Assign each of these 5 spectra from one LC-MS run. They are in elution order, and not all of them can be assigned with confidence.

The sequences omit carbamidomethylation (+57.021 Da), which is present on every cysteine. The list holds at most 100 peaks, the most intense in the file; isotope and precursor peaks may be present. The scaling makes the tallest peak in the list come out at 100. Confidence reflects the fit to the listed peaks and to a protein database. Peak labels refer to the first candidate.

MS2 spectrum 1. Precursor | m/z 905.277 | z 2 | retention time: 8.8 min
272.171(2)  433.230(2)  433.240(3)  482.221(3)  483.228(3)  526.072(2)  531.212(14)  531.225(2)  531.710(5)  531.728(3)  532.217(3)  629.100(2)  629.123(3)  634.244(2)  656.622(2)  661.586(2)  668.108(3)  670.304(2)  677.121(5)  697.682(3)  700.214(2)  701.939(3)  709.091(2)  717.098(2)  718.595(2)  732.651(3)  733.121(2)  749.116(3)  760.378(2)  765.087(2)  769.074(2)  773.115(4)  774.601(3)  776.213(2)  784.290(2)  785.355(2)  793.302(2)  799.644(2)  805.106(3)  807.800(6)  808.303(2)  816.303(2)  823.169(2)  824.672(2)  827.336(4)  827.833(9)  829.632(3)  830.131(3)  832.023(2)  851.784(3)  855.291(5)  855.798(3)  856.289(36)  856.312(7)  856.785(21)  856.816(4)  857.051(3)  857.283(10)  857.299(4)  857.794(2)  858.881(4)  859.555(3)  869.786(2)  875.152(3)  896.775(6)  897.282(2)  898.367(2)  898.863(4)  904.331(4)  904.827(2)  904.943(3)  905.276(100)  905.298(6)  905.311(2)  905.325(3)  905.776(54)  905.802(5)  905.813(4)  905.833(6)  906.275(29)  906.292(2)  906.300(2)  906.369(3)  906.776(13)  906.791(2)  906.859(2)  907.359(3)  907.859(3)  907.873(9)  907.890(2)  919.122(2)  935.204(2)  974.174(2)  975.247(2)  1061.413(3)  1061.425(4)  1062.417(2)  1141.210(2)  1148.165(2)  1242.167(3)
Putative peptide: no reliable match
Observed mass: 1808.539 Da

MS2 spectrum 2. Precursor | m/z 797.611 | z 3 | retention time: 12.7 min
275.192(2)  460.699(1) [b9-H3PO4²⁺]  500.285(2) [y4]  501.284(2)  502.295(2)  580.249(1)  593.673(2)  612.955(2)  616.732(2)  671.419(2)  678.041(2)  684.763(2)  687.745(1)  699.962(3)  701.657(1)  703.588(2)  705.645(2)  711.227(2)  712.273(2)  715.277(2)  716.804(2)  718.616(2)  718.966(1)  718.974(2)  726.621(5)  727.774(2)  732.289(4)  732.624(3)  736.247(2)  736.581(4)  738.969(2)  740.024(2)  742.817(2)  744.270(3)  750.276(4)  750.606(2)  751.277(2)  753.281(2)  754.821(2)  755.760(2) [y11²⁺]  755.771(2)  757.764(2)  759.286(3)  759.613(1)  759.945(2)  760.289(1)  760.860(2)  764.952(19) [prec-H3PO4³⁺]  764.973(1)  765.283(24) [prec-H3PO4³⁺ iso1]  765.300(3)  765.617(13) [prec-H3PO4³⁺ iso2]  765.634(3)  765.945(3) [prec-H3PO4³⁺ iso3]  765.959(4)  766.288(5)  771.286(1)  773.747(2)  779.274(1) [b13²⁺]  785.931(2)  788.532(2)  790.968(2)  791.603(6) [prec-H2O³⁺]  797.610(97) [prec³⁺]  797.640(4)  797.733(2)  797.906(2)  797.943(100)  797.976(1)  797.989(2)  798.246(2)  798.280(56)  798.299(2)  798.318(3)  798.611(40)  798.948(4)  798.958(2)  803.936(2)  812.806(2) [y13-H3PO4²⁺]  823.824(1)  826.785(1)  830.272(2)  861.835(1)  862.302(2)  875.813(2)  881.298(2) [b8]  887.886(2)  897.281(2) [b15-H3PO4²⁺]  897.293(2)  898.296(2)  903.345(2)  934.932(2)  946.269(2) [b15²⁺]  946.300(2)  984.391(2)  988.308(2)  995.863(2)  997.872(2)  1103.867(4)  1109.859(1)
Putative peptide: GQSQTS(ph)PDHRS(ph)DTS(ph)S(ph)PEVR
Confidence in the match: 0.35
Other contenders: GQSQTS(ph)PDHRSDT(ph)S(ph)S(ph)PEVR (0.10)
Observed mass: 2389.811 Da

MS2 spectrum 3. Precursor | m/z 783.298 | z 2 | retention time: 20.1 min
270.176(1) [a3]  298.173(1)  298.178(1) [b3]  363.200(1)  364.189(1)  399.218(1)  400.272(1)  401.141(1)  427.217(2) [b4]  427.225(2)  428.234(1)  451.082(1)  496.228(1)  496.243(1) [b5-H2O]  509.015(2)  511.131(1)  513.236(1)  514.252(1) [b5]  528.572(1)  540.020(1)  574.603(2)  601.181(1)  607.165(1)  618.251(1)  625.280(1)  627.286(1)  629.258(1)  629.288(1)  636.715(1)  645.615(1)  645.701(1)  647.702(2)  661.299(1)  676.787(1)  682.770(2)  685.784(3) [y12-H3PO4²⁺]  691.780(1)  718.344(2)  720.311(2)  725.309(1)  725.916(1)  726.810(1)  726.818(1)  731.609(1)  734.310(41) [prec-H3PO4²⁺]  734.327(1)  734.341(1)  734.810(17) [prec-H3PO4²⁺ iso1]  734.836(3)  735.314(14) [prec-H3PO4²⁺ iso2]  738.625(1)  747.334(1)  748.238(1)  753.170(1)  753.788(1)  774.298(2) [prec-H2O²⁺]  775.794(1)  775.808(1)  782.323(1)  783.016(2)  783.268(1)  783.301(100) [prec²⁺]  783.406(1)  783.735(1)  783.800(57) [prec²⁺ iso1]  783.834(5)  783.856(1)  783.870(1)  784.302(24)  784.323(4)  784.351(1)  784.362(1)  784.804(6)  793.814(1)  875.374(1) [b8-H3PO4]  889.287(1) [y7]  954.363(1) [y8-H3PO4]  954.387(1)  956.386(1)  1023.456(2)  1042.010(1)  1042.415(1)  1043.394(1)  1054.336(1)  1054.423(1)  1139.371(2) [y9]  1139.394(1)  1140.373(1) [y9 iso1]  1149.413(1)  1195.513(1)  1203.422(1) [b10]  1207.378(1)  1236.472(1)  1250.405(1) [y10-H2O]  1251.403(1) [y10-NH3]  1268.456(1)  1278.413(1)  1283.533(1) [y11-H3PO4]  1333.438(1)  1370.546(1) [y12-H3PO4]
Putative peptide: PSIESYS(ph)EDDESK
Confidence in the match: 0.98
Other contenders: none
Modified residues: phosphorylation on S7 | Taxon: Homo sapiens | Observed mass: 1564.581 Da

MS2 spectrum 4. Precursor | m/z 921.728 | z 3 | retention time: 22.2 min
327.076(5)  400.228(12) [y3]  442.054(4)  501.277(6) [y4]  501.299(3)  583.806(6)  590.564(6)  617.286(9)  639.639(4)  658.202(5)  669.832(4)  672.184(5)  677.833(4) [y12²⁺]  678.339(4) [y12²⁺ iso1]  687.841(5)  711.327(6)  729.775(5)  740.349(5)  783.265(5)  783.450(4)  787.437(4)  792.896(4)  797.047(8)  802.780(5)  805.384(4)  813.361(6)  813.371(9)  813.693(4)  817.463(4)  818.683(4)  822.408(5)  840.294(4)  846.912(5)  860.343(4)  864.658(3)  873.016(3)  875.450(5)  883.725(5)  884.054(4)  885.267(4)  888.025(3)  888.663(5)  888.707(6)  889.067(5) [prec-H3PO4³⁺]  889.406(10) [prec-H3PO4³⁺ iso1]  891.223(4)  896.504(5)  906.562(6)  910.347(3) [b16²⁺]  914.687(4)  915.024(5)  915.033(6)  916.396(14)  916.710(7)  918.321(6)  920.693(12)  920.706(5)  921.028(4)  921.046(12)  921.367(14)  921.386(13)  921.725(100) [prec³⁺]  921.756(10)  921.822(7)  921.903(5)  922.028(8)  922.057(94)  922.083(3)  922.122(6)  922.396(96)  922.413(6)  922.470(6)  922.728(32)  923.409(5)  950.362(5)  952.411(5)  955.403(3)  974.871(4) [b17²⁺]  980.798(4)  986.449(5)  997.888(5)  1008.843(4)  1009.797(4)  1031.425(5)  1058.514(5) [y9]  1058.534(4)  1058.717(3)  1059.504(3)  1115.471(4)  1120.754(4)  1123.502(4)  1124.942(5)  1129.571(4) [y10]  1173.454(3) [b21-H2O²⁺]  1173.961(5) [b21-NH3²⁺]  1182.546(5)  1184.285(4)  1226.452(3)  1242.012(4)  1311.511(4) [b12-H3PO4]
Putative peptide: S(ph)GT(ph)PPRQGS(ph)ITSPQANEQSVTPQR
Confidence in the match: 0.20
Other contenders: SGT(ph)PPRQGS(ph)ITS(ph)PQANEQSVTPQR (0.15); S(ph)GT(ph)PPRQGSITS(ph)PQANEQSVTPQR (0.10); S(ph)GTPPRQGS(ph)ITS(ph)PQANEQSVTPQR (0.10)
Observed mass: 2762.162 Da

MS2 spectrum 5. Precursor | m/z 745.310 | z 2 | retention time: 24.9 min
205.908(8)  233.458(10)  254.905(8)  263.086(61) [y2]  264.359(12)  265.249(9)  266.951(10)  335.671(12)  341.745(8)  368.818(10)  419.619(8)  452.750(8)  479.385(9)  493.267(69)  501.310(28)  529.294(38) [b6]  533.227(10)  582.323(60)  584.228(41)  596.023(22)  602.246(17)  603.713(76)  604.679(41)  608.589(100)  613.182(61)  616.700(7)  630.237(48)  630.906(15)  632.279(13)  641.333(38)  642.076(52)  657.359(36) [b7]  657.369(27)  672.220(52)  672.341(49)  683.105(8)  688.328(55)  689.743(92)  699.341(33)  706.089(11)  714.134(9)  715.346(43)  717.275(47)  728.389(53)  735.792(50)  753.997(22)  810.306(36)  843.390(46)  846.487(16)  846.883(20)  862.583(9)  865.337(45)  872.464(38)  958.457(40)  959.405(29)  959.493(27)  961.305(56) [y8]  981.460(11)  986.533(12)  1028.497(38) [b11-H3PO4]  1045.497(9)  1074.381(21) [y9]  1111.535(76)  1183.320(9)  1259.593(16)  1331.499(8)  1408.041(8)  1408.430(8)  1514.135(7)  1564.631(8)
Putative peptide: SGSALLQS(ph)QSSTED
Confidence in the match: 0.60
Other contenders: SGSALLQSQS(ph)STED (0.25)
Taxon: Homo sapiens | Observed mass: 1488.605 Da

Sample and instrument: The specimen is from Homo sapiens. Sample details: strain: HEK293T; material: cell lysate; extract: TiO2 phosphopeptide enrichment; genotype: GFP only (control). Enzyme: trypsin.